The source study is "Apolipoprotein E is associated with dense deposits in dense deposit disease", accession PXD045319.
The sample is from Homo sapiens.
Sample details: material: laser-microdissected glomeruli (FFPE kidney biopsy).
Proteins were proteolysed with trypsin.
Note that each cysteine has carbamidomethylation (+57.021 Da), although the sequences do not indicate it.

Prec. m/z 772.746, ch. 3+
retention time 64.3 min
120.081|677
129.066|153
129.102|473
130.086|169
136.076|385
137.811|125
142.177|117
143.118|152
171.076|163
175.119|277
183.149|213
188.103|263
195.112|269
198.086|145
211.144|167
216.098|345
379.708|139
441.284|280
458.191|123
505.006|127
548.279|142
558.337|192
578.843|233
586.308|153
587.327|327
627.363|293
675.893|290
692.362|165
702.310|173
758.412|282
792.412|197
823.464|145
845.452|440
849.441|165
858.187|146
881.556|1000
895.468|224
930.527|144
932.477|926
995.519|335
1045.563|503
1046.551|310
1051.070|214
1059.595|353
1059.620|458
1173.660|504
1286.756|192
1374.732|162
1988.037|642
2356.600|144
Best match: NTLDNDIMLIKLSSPATLNSR
Conf.: very likely
Formula: C98H170N28O34S | Calculated mass: 2315.2155 Da | Intensity explained: 37% | Bond coverage: 9 of 20 | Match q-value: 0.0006 | From protein: Trypsin (P00761) | Location: 87-107 | Protein's organism: Sus scrofa | Measured neutral mass: 2315.216 Da | Specificity: one end was not made by the enzyme | Residues whose order the peaks leave open: N1-T2, D4-L9, P15-S20
Identified fragments:
120.081|677 "?"
129.066|153 "?"
129.102|473 "?"
130.086|169 "?"
136.076|385 "?"
137.811|125 "?"
142.177|117 "?"
143.118|152 "?"
171.076|163 "?"
175.119|277 "y1"
183.149|213 "?"
188.103|263 "a2"
195.112|269 "?"
198.086|145 "b2-H2O"
211.144|167 "?"
216.098|345 "b2"
379.708|139 "y7++"
441.284|280 "?"
458.191|123 "int. LDND"
505.006|127 "?"
548.279|142 "?"
558.337|192 "?"
578.843|233 "?"
586.308|153 "?"
587.327|327 "y11++"
627.363|293 "?"
675.893|290 "?"
692.362|165 "?"
702.310|173 "?"
758.412|282 "y7"
792.412|197 "?"
823.464|145 "?"
845.452|440 "y8"
849.441|165 "?"
858.187|146 "?"
881.556|1000 "?"
895.468|224 "?"
930.527|144 "?"
932.477|926 "y9"
995.519|335 "?"
1045.563|503 "y10"
1046.551|310 "?"
1051.070|214 "y19++"
1059.595|353 "?"
1059.620|458 "?"
1173.660|504 "y11"
1286.756|192 "y12"
1374.732|162 "?"
1988.037|642 "y18"
2356.600|144 "?"